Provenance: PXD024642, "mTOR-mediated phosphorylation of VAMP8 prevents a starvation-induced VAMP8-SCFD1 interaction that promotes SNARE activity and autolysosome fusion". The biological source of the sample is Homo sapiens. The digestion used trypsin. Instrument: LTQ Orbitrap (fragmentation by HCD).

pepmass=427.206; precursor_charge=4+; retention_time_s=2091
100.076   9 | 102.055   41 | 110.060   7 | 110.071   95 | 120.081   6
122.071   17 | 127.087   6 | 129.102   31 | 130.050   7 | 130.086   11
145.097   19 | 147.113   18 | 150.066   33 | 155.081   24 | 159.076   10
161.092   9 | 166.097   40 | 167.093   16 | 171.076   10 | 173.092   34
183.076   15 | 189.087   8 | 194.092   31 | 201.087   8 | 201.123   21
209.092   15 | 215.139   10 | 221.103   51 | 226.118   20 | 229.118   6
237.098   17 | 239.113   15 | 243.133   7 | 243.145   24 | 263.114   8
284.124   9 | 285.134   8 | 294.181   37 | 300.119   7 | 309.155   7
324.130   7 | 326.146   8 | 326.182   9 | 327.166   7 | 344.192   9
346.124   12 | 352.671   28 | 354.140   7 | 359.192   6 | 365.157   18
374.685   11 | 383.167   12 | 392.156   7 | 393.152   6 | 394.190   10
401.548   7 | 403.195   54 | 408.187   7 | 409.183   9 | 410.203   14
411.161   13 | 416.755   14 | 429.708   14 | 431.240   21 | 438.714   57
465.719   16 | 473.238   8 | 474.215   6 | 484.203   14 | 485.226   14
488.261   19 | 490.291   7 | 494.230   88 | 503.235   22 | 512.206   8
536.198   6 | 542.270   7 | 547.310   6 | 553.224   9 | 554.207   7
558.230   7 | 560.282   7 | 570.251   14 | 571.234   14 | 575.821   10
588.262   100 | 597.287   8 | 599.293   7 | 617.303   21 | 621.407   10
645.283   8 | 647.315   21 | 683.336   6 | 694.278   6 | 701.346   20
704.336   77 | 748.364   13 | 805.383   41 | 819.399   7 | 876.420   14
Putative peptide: NKTEDLEATSE[Carbamidomethyl]HFK
How sure: 45%
Competing matches: NKTEDLEATSEH[Carbamidomethyl]FK (30%)
Neutral mass: 1704.795 Da
Fragment assignments (top candidate):
y1 +K	147.113
y2 +F	294.181
y3 +H	431.240
y4 +E[Carbamidomethyl]	617.303
y4(2+)	309.155
y5 +S	704.336
y5(2+)	352.671
y6 +T	805.383
y6(2+)	403.195
y7 +A	876.420
y7(2+)	438.714
y8(2+) +E	503.235
b2 +NK	243.145
b3 +T	344.192
b4 +E	473.238
b5 +D	588.262
b6 +L	701.346
y1-18	129.102
y1-17	130.086
y4-18	599.293
y6-18(2+)	394.190
y7-18(2+)	429.708
y8-18(2+)	494.230
b2-17	226.118
b3-18	326.182
b3-17	327.166
b5-18	570.251
b5-17	571.234
b6-18	683.336
int. AT-28	145.097
int. AT-18	155.081
int. TS-28	161.092
int. TS-18	171.076
int. AT	173.092
int. EA-18	183.076
int. TS	189.087
int. EA	201.087
int. DL-28	201.123
int. LE-28	215.139
int. DL	229.118
int. LE	243.133
int. HF	285.134
int. E[Carbamidomethyl]H	324.130
int. TED	346.124
int. KTE	359.192
int. SE[Carbamidomethyl]H-18	393.152
int. SE[Carbamidomethyl]H	411.161
int. KTED	474.215
int. TSE[Carbamidomethyl]H	512.206
int. SE[Carbamidomethyl]HF	558.230
immonium E	102.055
immonium H	110.071
immonium F	120.081